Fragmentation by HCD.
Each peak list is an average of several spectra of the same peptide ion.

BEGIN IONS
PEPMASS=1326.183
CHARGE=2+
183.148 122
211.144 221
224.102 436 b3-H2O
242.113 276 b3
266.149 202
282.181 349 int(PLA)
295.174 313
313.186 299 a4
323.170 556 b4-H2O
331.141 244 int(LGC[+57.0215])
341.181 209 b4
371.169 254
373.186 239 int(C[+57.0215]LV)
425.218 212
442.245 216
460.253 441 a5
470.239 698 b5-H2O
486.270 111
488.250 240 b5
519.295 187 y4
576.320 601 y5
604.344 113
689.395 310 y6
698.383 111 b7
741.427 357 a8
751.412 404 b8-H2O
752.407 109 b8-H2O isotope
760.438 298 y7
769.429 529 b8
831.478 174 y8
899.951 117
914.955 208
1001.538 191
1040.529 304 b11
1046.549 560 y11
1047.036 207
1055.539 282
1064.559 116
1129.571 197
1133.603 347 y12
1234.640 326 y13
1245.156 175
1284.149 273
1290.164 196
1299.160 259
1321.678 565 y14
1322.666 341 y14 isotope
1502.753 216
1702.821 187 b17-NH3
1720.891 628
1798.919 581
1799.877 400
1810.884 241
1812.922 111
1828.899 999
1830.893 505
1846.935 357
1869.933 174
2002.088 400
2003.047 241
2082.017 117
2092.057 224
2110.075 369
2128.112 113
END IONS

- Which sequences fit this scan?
  GPSVFPLAPSSK[+162.0528]STSGGTAALGC[+57.0215]LVK (near certain, 99%)

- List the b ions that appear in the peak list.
  b3, b4, b5, b7, b8 and b11.

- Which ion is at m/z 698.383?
  m/z 698.383: b7, the first 7 residues (GPSVFPL), charge 1+.

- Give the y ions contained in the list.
  y4, y5, y6, y7, y8, y11, y12, y13 and y14.